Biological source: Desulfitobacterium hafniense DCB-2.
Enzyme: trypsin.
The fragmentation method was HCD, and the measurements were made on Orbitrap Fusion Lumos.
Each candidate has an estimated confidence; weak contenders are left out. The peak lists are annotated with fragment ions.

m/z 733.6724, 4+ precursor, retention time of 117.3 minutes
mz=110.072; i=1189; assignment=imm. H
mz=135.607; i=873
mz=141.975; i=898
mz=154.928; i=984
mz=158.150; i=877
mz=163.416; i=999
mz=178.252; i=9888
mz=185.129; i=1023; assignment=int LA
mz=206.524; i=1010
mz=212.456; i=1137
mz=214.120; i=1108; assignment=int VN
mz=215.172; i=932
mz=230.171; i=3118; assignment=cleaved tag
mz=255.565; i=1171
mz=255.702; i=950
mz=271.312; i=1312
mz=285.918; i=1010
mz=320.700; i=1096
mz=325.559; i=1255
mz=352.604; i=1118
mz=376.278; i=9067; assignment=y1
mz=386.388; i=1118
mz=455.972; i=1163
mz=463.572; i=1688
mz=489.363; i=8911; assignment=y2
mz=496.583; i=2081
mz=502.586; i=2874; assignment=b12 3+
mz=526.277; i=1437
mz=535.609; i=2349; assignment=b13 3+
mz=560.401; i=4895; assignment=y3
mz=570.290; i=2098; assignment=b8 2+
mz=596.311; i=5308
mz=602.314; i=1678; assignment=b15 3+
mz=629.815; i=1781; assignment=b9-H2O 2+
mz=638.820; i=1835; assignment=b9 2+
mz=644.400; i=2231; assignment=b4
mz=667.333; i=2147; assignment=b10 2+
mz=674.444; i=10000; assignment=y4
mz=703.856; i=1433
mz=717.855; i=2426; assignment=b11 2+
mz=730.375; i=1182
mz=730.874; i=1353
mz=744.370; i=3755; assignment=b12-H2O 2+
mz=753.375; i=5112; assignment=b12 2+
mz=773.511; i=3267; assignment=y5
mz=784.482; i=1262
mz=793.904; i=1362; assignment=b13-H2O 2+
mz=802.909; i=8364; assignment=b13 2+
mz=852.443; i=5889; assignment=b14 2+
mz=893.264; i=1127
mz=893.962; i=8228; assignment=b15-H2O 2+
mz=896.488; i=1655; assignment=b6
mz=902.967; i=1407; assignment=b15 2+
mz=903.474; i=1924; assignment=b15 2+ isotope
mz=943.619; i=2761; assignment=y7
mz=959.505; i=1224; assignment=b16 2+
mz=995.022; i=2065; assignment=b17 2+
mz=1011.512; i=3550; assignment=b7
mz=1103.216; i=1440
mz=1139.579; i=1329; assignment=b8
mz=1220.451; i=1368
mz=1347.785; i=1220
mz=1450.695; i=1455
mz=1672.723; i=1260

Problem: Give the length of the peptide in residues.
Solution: Its length is 24 residues.

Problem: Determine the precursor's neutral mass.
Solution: 2930.660 Da. Working: subtract the proton mass 1.00728 from the m/z, then multiply by 4.

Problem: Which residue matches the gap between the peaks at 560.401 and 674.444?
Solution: Peak-to-peak difference 114.043; matches asparagine (N), residue mass 114.043.

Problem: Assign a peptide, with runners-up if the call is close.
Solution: (tmt)-GPIFHDDQHGTAVVTLAGLVNALK(tmt)
Estimated confidence: 99%

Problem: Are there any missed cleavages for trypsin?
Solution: Count: 0.

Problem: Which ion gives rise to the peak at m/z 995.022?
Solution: What appears at m/z 995.022 is b17 2+, namely the first 17 residues (GPIFHDDQHGTAVVTLA), charge 2+.

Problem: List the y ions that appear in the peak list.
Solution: y1, y2, y3, y4, y5 and y7.

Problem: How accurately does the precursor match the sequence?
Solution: Theoretical m/z 733.6669; mass error +7.5 ppm.